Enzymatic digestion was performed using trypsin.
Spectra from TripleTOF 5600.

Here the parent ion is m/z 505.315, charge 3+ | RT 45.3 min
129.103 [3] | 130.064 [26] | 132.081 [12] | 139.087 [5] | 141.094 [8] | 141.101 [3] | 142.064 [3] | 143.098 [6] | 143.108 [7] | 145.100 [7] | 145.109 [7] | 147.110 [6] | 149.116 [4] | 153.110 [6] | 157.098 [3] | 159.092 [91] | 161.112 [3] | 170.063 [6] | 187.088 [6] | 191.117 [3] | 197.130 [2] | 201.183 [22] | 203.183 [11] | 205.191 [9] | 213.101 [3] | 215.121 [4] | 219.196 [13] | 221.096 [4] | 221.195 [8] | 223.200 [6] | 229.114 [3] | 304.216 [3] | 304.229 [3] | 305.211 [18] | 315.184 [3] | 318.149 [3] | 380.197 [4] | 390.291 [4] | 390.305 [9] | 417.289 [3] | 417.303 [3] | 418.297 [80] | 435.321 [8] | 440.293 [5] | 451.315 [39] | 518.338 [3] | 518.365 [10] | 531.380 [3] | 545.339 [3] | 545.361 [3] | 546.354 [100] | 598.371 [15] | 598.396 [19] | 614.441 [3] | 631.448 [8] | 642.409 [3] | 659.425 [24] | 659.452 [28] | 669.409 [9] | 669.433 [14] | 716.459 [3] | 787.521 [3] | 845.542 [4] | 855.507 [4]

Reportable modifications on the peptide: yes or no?
Yes. Modification(s): an iTRAQ 8-plex tag on the N-terminus and an iTRAQ 8-plex tag on K7.

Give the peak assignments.
159.092 imm W | 305.211 tag ion | 390.305 a1+ | 418.297 b1+ | 451.315 y1+ | 518.365 a2+ | 546.354 b2+ | 598.396 y2+ | 631.448 a3+ | 642.409 b3-NH3+ | 659.452 b3+ | 669.433 y3+ | 855.507 y4+

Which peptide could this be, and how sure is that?
  [+304.2054]-LQLWAFK[+304.2054] (confidence 99%)